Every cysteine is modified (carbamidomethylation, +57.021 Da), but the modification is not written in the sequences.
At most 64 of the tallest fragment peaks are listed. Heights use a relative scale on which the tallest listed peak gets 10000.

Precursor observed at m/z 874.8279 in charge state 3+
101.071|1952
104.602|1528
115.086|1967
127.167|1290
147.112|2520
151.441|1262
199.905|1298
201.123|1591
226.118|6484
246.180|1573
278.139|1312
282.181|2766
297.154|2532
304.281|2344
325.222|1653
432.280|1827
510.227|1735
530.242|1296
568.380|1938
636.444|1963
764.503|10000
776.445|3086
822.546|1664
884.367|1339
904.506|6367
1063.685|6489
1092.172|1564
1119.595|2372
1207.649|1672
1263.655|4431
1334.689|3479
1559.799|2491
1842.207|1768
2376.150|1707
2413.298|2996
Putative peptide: LSVPVKVVLQPQAGSSQGASSGLSVVK
Match probability: 90%
Modifications: none
Elemental formula: C115H200N32O37
Explained intensity: 60%
Backbone bonds with an ion: 11 of 26
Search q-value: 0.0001
Protein: Chromodomain-helicase-DNA-binding protein 8 (CHD8, Q9HCK8)
Taxon: Homo sapiens
Interpreted peaks:
101.071|1952 (imm. Q)
104.602|1528 (?)
115.086|1967 (?)
127.167|1290 (?)
147.112|2520 (y1)
151.441|1262 (?)
199.905|1298 (?)
201.123|1591 (b2)
226.118|6484 (internal-QP)
246.180|1573 (y2)
278.139|1312 (?)
282.181|2766 (b3-H2O)
297.154|2532 (internal-PQA)
304.281|2344 (?)
325.222|1653 (internal-PVK)
432.280|1827 (y4)
510.227|1735 (?)
530.242|1296 (?)
568.380|1938 (?)
636.444|1963 (internal-PVKVVL)
764.503|10000 (?)
776.445|3086 (y8)
822.546|1664 (b8)
884.367|1339 (?)
904.506|6367 (y10)
1063.685|6489 (b10)
1092.172|1564 (?)
1119.595|2372 (y12)
1207.649|1672 (?)
1263.655|4431 (y14)
1334.689|3479 (y15)
1559.799|2491 (y17)
1842.207|1768 (?)
2376.150|1707 (?)
2413.298|2996 (?)

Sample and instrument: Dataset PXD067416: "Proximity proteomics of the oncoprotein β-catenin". The sample material stems from Homo sapiens. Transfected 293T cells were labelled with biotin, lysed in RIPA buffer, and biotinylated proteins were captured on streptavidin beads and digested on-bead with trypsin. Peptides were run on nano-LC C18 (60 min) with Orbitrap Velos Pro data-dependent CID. Conditions of this sample: strain: HEK293T; material: cells, streptavidin pull-down of biotinylated proteins; treatment: biotin; dose: 500 µM biotin; time: 0.5 h biotin labelling; medium: DMEM with 10% fetal bovine serum. The peptides result from digestion with trypsin. Acquisition details: instrument LTQ Orbitrap Velos, fragmentation HCD.